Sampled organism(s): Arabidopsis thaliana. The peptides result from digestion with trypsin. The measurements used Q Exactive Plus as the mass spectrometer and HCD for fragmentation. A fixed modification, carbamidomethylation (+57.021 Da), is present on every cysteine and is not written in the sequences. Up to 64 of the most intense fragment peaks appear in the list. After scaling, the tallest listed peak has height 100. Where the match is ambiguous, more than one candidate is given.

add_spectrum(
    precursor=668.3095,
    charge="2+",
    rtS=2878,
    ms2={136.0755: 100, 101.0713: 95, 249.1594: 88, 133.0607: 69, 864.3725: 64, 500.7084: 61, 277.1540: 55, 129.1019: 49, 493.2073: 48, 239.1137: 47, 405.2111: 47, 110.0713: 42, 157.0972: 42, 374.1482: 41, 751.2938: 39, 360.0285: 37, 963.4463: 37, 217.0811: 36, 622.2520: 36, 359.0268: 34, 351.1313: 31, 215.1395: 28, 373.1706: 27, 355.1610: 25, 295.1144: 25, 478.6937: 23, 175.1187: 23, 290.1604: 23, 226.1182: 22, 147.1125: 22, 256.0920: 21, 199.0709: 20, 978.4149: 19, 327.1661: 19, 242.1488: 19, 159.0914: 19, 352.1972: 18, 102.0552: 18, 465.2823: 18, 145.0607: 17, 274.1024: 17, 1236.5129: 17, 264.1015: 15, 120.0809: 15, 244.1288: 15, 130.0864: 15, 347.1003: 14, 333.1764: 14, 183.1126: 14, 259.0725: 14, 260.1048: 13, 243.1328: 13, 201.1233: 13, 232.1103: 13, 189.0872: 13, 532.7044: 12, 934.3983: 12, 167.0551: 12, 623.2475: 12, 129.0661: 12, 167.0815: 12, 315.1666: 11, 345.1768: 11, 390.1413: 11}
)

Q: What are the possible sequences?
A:
* VGSEVLEECGEK, confident, 99%

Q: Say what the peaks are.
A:
| m/z | ion |
|---|---|
| 147.1125 | y1 |
| 333.1764 | y3 |
| 493.2073 | y4 |
| 622.2520 | y5 |
| 751.2938 | y6 |
| 864.3725 | y7 |
| 963.4463 | y8 |
| 157.0972 | b2 |
| 244.1288 | b3 |
| 373.1706 | b4 |
| 130.0864 | y1-NH3 |
| 315.1666 | y3-H2O |
| 226.1182 | b3-H2O |
| 355.1610 | b4-H2O |
| 129.1019 | a2 |
| 345.1768 | a4 |
| 256.0920 | internal GSE-H2O |
| 274.1024 | internal GSE |
| 347.1003 | internal ECG |
| 102.0552 | E immonium |

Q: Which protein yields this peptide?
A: Aspartate--tRNA ligase 1, cytoplasmic (At4g26870, Q8H104), residues 2 to 13; it is shared, with other genes numbering 2.

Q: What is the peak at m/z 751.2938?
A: The ion y6 gives the peak at m/z 751.2938; it corresponds to the last 6 residues (EECGEK), charge 1+.

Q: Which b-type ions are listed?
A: b2, b3 and b4.

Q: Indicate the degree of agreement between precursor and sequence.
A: Compared with the calculated m/z (668.3085), the error amounts to +1.5 ppm.